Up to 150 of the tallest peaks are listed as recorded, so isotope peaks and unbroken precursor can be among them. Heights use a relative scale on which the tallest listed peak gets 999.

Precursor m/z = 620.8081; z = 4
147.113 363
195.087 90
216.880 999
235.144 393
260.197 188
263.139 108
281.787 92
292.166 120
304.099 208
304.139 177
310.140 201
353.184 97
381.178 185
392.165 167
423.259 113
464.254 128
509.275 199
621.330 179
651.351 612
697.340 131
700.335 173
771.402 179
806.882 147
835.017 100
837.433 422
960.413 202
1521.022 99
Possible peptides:
#1 VYKPPDAPGYFDGHVWPMYLK (confidence 0.90)
Elemental formula: C121H166N26O29S; Monoisotopic mass: 2479.2035 Da; Precursor error: -0.1 ppm; Bond coverage: 8 of 20; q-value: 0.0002; Protein match: Nicotinamide riboside kinase 1 (NMRK1, A0AAA9SID2); Taxon: Bos taurus; Order not fixed by the main ion series: V1-Y2, K3-A7, G9-V15, P17-M18
Fragment annotation: 147.113 is y1 | 195.087 is int. GH | 235.144 is a2 | 260.197 is y2 | 263.139 is b2 | 292.166 is int. YK | 310.140 is int. PPD | 381.178 is int. PPDA | 392.165 is int. PMY | 423.259 is y3 | 651.351 is y5 | 771.402 is b7 | 806.882 is y13 2+ | 837.433 is y6

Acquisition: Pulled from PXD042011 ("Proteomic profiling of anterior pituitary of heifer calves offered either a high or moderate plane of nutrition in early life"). Sample source (organism): Bos taurus. The sample: material: anterior pituitary; time: 21 weeks of age. Proteolysis: trypsin. Note that the data were acquired on Q Exactive HF with HCD fragmentation.